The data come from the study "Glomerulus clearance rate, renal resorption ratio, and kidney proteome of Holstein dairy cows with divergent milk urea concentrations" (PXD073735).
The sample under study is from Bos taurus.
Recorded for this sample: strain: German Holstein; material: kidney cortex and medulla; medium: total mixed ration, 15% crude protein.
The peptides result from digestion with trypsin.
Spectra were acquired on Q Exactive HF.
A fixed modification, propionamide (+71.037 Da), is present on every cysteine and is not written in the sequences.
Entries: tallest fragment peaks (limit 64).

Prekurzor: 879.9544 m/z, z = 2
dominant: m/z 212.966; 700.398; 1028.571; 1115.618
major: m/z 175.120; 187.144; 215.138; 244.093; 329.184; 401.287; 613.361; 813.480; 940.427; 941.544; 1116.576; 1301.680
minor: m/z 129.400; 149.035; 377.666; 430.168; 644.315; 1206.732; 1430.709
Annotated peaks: y10 at 1115.618, y6 at 700.398, y9 at 1028.571, y5 at 613.361, y7 at 813.480, y11 at 1301.680, NE internal at 244.093, y3 at 401.287, y8 at 941.544, y1 at 175.120, a2 at 187.144, b2 at 215.138, b3 at 329.184, y12 at 1430.709, b5 at 644.315, NEW internal at 430.168
Proposed sequence: TLNEWSSQISPDLIR (confidence 99%)
Modified residues: none | Monoisotopic mass: 1757.8948 Da | Bond coverage: 11 of 14 | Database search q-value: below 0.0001 | From protein: Glutamate--cysteine ligase regulatory subunit (GCLM, Q2T9Y6) | Observed mass: 1757.894 Da